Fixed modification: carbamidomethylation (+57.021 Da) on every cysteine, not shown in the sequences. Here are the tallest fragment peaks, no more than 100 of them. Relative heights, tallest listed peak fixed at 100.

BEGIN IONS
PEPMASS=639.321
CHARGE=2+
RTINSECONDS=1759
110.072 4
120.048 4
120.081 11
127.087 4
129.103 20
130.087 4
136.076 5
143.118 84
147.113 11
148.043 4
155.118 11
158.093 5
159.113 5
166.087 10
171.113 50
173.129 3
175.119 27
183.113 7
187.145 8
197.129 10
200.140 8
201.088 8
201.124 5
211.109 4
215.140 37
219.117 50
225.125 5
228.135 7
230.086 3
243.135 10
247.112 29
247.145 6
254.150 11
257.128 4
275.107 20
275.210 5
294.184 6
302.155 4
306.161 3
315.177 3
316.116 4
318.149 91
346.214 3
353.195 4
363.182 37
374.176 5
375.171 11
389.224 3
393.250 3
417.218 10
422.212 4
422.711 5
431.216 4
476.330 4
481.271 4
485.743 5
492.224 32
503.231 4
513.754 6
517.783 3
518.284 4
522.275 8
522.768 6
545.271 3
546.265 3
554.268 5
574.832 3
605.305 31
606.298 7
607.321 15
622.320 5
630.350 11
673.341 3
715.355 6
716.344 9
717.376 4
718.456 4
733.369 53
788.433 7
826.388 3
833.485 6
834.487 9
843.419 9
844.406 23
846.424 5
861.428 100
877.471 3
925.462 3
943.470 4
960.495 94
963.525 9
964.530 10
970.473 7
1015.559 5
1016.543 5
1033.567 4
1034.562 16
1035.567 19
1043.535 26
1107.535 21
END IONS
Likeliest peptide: AVM(+15.99)VQQIEGMR
Reliability: confident, 99%
Not ruled out: none close
PTMs: oxidation on M3
Formula: C52H92N16O17S2
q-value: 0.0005
Neutral mass: 1276.627 Da
Peak annotations:
- y7, 861.428
- y8, 960.495
- b3, 318.149
- a2, 143.118
- y6, 733.369
- b2, 171.113
- internal VM(+15.99)-28, 219.117
- internal IE-28, 215.140
- y3, 363.182
- y4, 492.224
- y5, 605.305
- internal VM(+15.99), 247.112
- y1, 175.119
- y9-64, 1043.535
- y7-17, 844.406
- y9, 1107.535
- precursor-64^2, 607.321
- internal M(+15.99)VQ, 375.171
- b3-64, 254.150
- b4, 417.218
- internal IE, 243.135
- y7-18, 843.419
- y6-17, 716.344
- internal VQ-28, 200.140
- internal VQ, 228.135
- y6-18, 715.355
- y1-17, 158.093
- y9^2, 554.268
- internal IE-18, 225.125
- internal M(+15.99)VQQ, 503.231
- y8-17, 943.470
- y7-18^2, 422.212
- y7^2, 431.216
- b6, 673.341
- y2, 306.161
- a4, 389.224
- b5, 545.271

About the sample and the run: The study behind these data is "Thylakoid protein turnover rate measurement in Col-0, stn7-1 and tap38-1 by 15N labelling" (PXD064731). Derived from Arabidopsis thaliana. Protease: trypsin. Mass spectrometer Orbitrap Exploris 240, fragmentation HCD.